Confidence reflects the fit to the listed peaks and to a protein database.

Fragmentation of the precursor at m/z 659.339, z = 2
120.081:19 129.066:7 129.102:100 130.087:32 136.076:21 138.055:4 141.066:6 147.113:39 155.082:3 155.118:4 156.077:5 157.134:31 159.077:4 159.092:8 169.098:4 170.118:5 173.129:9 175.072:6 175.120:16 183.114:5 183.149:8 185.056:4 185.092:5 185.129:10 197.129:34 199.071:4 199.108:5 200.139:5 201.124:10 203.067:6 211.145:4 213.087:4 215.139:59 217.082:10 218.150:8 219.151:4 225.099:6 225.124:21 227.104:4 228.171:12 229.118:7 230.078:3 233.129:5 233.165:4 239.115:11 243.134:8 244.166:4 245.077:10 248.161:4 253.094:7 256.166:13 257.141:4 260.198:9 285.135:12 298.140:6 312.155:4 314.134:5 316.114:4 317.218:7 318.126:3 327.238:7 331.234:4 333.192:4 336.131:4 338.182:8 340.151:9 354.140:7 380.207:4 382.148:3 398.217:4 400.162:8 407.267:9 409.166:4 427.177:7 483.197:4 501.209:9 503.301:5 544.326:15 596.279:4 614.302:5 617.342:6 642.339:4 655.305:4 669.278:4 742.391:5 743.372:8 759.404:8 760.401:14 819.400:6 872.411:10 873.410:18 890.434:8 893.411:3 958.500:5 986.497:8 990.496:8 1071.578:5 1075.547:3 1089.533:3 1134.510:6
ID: ELDSLTDHFIK
How sure: 99%
Competing matches: none close
Mods: none | Theoretical neutral mass: 1316.6612 Da | Cleavages seen: 6 of 10 | Source protein: Pyruvate ferredoxin/flavodoxin oxidoreductase family protein (TDE_0665, Q73PY0) | Protein's organism: Treponema denticola | Precursor neutral mass: 1316.663 Da | Residues whose order the peaks leave open: E1-L2, D3-L5, T6-D7
Fragment ions:
120.081  imm. F
129.102  y1-H2O
130.087  y1-NH3
147.113  y1
215.139  a2
225.124  b2-H2O
243.134  b2
260.198  y2
336.131  int TDH-H2O
340.151  b3-H2O
354.140  int TDH
398.217  int HFI
400.162  int DHF
407.267  y3
501.209  int TDHF
544.326  y4
742.391  y6-H2O
743.372  y6-NH3
760.401  y6
1075.547  y9
Further peaks fit a co-eluting peptide: ALDEASDNWGIK/2 at m/z 659.82, with b2 185.129, y3 317.218, y4 503.301, y5 617.342, y7 819.400, y8 890.434, y10 1134.510

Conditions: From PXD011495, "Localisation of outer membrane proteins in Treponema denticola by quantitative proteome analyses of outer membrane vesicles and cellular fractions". Sample origin: Treponema denticola ATCC 35405. Sample details: strain: ATCC 35405. The sample was digested using trypsin. Fragmentation by HCD; spectra measured on Q Exactive.